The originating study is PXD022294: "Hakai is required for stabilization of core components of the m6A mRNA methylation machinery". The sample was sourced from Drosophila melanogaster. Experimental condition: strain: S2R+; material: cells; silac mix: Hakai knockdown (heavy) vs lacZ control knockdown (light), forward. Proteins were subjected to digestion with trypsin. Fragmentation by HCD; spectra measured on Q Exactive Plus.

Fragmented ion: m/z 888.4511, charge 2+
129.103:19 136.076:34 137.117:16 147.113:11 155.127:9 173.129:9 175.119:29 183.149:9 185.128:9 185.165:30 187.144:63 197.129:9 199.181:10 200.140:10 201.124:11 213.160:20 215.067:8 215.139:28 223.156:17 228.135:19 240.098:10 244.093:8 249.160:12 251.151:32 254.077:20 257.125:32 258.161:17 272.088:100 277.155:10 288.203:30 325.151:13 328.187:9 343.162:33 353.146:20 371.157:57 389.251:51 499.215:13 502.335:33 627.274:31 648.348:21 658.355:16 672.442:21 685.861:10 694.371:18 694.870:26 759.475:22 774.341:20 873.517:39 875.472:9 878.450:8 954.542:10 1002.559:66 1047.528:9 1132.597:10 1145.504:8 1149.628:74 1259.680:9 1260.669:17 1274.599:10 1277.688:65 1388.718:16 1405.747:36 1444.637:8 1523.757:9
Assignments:
y1: 175.12
y2: 288.20
y3: 389.25
y4: 502.34
y6: 672.44
y7: 759.48
y8: 873.52
y9: 1002.56
y10: 1149.63
y11: 1277.69
y12: 1405.75
b2: 215.07
b3: 272.09
b4: 371.16
b5: 499.22
b6: 627.27
b7: 774.34
y10-NH3: 1132.60
y11-H2O: 1259.68
y11-NH3: 1260.67
y12-NH3: 1388.72
y12-H2O++: 694.37
y12-NH3++: 694.87
b3-H2O: 254.08
b4-H2O: 353.15
a3: 244.09
a4: 343.16
LT-CO internal: 187.14
LT-H2O internal: 197.13
VQ-CO internal: 200.14
LT internal: 215.14
VQ internal: 228.14
QQ internal: 257.13
Top candidate: [Acetyl]-DGGVQQFENSGLLTLR
Conf.: likely